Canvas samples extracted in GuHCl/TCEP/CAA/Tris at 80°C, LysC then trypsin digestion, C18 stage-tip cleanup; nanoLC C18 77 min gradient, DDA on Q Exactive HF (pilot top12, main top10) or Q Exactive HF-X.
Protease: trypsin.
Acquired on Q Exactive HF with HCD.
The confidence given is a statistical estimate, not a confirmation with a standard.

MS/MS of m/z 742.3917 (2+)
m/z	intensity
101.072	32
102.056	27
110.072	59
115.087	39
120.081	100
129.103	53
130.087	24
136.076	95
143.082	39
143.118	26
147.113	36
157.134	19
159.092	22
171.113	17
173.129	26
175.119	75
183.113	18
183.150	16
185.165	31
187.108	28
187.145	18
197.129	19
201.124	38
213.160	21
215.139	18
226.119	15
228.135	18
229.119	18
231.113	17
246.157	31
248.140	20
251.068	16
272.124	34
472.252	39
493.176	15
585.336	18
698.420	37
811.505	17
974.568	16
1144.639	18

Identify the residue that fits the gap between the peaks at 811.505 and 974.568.
The residue mass of tyrosine (Y) is 163.063, which matches the gap of 163.063.

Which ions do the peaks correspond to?
a1+ (101.072) | immonium E (102.056) | immonium F (120.081) | immonium Y (136.076) | y1+ (175.119) | y2+ (246.157) | a2+ (248.140) | y4+ (472.252) | b4-NH3+ (493.176) | y5+ (585.336) | y6+ (698.420) | y7+ (811.505) | y8+ (974.568) | y10-CH4SO+ (1144.639)

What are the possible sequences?
QFSM[Oxidation]YILLPEAR
How sure: highly likely
Not ruled out: QFSM[Oxidation]YLLLPEAR, less likely
Mass alone cannot separate the I and L versions.

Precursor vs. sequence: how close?
Computed m/z 742.3843, giving +9.9 ppm error.

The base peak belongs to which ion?
m/z 120.081 is assigned as immonium F, that is, the immonium ion of phenylalanine.